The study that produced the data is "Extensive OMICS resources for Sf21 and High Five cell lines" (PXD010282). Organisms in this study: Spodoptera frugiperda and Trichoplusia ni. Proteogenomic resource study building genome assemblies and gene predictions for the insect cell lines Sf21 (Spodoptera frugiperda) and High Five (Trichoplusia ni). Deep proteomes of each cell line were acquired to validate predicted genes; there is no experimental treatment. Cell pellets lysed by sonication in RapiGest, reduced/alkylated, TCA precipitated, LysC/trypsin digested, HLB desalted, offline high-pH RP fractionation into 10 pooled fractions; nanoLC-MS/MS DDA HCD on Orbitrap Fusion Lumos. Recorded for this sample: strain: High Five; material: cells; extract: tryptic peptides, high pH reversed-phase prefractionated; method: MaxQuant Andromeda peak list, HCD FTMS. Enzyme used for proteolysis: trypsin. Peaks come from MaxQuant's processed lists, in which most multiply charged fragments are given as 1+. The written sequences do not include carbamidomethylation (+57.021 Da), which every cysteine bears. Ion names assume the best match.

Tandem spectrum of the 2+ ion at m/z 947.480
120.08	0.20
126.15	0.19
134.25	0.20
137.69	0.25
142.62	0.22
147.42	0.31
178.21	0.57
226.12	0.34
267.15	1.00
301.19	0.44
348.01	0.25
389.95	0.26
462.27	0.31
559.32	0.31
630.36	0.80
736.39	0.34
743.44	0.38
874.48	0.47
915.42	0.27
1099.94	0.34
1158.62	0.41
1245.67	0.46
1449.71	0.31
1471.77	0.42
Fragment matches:
* 559.32 = y5
* 630.36 = y6
* 743.44 = y7
* 874.48 = y8
* 1158.62 = y11
* 1245.67 = y12
* 267.15 = a2
* 226.12 = int(PQ)
* 120.08 = imm. F
Candidates, best first:
* FFEPQSGNIMIAGQNIK	high
Modified residues: none | Molecular formula: C85H132N22O25S | Share of listed intensity explained: 48% | Backbone bonds with an ion: 6 of 16 | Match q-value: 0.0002 | Protein match: Iron-sulfur clusters transporter ABCB7, mitochondrial (LOC113502724, A0A7E5WHH6) | Position in protein: 526-542 | Organism: Trichoplusia ni | Stretches of unproven order: F1-Q5, G7-I9, G13-K17